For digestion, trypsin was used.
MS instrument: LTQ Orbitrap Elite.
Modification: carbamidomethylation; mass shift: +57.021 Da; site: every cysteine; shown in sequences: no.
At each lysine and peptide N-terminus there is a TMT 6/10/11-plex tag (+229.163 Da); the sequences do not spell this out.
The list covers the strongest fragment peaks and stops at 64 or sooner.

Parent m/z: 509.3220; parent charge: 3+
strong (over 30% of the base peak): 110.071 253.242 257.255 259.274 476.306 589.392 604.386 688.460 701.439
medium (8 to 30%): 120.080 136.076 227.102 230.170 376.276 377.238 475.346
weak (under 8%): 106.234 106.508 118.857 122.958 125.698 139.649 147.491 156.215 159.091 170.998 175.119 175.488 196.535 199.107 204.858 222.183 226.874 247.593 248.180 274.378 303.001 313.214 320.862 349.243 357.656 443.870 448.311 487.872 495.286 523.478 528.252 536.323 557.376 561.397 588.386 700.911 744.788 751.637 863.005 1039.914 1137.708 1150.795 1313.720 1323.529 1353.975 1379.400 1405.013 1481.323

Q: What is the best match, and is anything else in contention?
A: FVLVHPEVK, 99%

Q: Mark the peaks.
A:
mz,ion
110.071,imm H
120.080,imm F
199.107,internal PE-CO
227.102,internal PE
230.170,tag ion
349.243,a1
376.276,y1
377.238,b1
448.311,a2
475.346,y2
476.306,b2
561.397,a3
589.392,b3
604.386,y3
688.460,b4
701.439,y4

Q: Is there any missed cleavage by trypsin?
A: No.